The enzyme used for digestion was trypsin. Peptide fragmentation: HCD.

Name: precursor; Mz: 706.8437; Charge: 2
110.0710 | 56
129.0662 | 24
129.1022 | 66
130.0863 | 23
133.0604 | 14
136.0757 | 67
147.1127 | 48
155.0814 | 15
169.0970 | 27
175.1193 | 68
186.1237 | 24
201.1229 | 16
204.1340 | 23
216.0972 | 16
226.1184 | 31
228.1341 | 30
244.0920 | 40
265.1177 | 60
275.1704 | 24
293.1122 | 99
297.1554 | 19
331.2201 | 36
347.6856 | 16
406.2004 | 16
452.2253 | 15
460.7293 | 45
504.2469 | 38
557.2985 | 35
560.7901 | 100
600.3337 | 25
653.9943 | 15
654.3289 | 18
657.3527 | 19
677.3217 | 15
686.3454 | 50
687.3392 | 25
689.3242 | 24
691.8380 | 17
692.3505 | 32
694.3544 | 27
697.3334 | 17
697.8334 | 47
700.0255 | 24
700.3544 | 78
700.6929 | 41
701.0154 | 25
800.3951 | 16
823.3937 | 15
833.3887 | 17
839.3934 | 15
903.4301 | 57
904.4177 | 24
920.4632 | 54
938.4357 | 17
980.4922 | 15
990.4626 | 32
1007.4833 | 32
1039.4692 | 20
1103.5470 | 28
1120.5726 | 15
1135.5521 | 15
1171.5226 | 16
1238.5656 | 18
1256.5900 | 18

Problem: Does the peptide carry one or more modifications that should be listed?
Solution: Nope.

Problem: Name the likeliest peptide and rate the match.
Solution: YEISPEAYERR [very strong]

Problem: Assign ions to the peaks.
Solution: [(136.0757, "immonium Y"), (175.1193, "y1"), (201.1229, "internal-IS"), (265.1177, "a2"), (293.1122, "b2"), (331.2201, "y2"), (347.6856, "y5 2+"), (406.2004, "b3"), (452.2253, "y7-NH3 2+"), (460.7293, "y7 2+"), (504.2469, "y8 2+"), (560.7901, "y9 2+"), (694.3544, "y5"), (697.8334, "parent-H2O 2+"), (823.3937, "y6"), (903.4301, "y7-NH3"), (920.4632, "y7"), (990.4626, "y8-NH3"), (1007.4833, "y8"), (1103.5470, "y9-NH3"), (1120.5726, "y9"), (1238.5656, "b10")]

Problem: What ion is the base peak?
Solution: That's y9 2+ at m/z 560.7901, in other words the last 9 residues (ISPEAYERR), charge 2+.

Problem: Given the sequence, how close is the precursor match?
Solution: Using the theoretical m/z of 706.8439, one obtains an error of -0.2 ppm.